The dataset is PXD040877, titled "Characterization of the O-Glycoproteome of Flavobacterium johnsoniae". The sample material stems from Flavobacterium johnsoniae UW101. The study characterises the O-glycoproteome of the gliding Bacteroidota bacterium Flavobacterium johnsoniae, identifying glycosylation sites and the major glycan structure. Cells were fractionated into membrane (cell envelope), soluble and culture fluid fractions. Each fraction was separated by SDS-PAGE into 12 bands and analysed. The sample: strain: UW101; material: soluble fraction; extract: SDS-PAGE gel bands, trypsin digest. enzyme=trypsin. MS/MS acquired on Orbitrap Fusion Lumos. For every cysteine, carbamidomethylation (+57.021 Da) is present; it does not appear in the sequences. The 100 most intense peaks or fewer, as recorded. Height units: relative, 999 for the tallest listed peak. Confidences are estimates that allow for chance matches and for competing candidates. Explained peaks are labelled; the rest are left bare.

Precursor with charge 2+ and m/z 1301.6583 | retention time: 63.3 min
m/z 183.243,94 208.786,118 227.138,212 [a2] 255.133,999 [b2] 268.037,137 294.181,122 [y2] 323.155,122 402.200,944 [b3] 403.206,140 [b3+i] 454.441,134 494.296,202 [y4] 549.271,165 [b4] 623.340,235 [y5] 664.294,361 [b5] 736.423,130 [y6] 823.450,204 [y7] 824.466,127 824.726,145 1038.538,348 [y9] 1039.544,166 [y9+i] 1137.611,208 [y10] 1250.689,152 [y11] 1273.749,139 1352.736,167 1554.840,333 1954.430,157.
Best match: (+26)-VEFFDGQSITTTIVSQSLESLFK
Confidence: highly likely, 90%
Also possible: none close
Mods: an acetaldehyde adduct on the N-terminus; Matched intensity: 73%; Order not fixed by the main ion series: V1-E2, G6-T12, S15-Q16, S20-L21, F22-K23